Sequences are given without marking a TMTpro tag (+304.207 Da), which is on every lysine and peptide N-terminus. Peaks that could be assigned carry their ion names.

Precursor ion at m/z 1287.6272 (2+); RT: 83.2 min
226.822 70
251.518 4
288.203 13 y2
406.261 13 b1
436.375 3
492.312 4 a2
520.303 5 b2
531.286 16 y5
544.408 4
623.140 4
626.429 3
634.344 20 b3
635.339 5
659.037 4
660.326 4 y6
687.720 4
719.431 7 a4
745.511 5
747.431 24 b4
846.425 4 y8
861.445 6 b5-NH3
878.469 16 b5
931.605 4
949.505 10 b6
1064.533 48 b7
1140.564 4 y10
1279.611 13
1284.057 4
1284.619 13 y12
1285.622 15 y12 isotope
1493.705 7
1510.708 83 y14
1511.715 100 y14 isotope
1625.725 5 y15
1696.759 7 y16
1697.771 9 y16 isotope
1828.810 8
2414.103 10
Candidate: TNNLMADPEGSFFSVEGGEIR (prob. 99%)
PTMs: only the fixed ones | Formula: C105[13C]7H173N27[15N]2O38S | Precursor mass error: +0.2 ppm | Bond coverage: 13 of 20 | Precursor neutral mass: 2573.240 Da | Order taken from the database: P8-E9, G10-S11, S14-V15, G17-E19, I20-R21

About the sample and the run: The protease here was trypsin. Mass spectrometer used: Orbitrap Fusion Lumos.